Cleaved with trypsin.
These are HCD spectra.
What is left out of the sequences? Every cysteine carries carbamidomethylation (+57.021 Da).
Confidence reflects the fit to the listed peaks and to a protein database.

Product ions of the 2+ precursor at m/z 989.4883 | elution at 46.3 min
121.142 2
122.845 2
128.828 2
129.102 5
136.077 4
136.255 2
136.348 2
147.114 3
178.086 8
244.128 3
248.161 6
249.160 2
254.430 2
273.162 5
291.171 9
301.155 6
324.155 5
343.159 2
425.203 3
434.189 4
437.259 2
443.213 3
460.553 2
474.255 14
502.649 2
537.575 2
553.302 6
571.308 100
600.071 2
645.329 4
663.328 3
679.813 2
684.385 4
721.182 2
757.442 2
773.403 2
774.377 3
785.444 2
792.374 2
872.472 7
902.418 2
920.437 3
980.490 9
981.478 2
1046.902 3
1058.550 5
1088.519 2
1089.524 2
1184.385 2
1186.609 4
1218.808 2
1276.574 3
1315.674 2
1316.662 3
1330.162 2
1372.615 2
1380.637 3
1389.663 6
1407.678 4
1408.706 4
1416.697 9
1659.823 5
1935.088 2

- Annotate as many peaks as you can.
  m/z 129.102: y1-H2O
m/z 136.077: immonium Y
m/z 147.114: y1
m/z 178.086: a1
m/z 244.128: internal DK
m/z 248.161: y2
m/z 291.171: a2
m/z 301.155: b2-H2O
m/z 324.155: internal PPE
m/z 425.203: internal PPET
m/z 434.189: b3
m/z 474.255: y4
m/z 553.302: y5-H2O
m/z 571.308: y5
m/z 645.329: b5-H2O
m/z 663.328: b5
m/z 684.385: y6
m/z 785.444: y7
m/z 792.374: b6
m/z 872.472: y8
m/z 902.418: b7-H2O
m/z 920.437: b7
m/z 980.490: p-H2O++
m/z 1058.550: y9
m/z 1186.609: y10
m/z 1276.574: b10-H2O
m/z 1389.663: b11-H2O
m/z 1407.678: b11
m/z 1416.697: y12
m/z 1659.823: y14

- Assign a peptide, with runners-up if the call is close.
  (ac)-YLDKTEQWSTLPPETK (prob. 99%)

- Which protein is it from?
  Complement C4-A (C4A, P0C0L4), residues 1027 to 1042 (shared; other genes: 1).

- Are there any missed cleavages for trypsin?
  Yes; the enzyme missed 1, after K4.

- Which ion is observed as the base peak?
  It is y5 at m/z 571.308: the last 5 residues (PPETK), charge 1+.

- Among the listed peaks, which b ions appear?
  b3, b5, b6, b7 and b11.